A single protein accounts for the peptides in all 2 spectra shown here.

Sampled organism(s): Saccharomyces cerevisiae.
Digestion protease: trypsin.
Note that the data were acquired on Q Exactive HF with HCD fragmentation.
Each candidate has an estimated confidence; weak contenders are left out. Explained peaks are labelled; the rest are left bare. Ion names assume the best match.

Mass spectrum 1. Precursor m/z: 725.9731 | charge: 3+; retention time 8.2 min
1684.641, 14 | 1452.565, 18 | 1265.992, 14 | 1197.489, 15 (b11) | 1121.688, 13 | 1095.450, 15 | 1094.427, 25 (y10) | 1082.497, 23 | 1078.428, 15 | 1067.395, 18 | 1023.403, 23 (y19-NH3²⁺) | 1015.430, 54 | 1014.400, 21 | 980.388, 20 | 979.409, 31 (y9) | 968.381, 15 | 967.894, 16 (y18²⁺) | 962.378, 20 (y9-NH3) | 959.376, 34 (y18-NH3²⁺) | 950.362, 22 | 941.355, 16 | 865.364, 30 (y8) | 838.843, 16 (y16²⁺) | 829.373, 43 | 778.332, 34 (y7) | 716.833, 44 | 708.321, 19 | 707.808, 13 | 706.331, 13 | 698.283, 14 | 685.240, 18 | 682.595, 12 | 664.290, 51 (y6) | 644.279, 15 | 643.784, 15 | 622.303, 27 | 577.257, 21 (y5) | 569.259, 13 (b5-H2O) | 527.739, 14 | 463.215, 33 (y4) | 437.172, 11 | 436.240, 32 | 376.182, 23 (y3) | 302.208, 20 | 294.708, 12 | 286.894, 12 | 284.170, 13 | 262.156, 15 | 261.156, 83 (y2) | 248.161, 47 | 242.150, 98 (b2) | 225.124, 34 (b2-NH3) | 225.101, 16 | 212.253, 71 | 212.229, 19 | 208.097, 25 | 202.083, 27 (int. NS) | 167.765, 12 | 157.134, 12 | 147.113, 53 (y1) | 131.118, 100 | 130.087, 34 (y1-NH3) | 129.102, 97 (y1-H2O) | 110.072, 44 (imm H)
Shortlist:
  LQEESHSN[Deamidated]GVDNSNSNSDNK (90%)

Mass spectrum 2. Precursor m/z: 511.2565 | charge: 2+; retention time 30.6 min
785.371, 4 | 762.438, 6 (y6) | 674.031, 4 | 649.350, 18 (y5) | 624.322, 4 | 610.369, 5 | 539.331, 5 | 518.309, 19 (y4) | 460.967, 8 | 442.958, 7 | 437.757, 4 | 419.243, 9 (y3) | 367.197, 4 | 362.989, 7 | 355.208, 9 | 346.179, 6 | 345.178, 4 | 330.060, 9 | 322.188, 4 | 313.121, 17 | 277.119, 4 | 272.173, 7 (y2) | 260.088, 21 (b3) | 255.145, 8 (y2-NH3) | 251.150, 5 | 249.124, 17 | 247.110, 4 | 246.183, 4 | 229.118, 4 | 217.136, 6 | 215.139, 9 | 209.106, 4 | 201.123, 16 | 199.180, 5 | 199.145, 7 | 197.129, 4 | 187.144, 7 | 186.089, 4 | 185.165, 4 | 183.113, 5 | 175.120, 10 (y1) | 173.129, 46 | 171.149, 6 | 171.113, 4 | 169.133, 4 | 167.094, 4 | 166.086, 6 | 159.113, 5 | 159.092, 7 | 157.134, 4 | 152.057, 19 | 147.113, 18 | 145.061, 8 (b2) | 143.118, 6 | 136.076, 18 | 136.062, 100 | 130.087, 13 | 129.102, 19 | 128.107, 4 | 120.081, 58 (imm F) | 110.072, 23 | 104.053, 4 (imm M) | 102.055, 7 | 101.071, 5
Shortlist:
  SGDLMVFPR (90%)

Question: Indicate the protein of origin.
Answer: DNA-binding protein RAP1 (RAP1, P11938).

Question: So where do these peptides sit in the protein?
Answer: LQEESHSNGVDNSNSNSDNK (221-240), SGDLMVFPR (759-767).

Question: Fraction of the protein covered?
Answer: Covered: 29 of 827 residues = 4%.